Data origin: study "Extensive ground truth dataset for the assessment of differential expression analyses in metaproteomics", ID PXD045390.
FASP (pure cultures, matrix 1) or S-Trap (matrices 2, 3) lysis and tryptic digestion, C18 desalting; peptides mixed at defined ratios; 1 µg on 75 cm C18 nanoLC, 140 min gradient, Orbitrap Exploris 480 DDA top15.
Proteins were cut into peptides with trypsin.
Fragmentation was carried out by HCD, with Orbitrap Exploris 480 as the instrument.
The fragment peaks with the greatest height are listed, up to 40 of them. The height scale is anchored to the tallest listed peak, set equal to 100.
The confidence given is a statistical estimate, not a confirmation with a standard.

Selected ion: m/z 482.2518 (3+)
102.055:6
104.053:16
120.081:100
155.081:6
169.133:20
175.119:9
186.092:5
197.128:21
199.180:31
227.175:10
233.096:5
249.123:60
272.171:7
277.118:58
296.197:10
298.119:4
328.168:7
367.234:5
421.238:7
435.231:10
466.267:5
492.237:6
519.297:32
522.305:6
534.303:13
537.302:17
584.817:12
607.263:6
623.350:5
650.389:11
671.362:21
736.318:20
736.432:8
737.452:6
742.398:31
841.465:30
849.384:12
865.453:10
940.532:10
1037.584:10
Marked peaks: y1 (175.119), y2 (272.171), y3 (435.231), y4 (534.303), y5 (671.362), y6 (742.398), y7 (841.465), y7++ (421.238), y8 (940.532), y9 (1037.584), y9++ (519.297), y10++ (584.817), b2 (277.118), a2 (249.123), internal PV-CO (169.133), internal PV (197.128), internal PVV (296.197), internal MPV (328.168), internal PVVA (367.234), E immonium (102.055), M immonium (104.053), F immonium (120.081)
Possible sequences:
1. FEMPVVAHVYPR (99%)
Molecular formula: C68H101N17O16S
Calculated monoisotopic mass: 1443.7333 Da
Matched intensity: 74%
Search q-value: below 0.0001
Order not fixed by the main ion series: F1-E2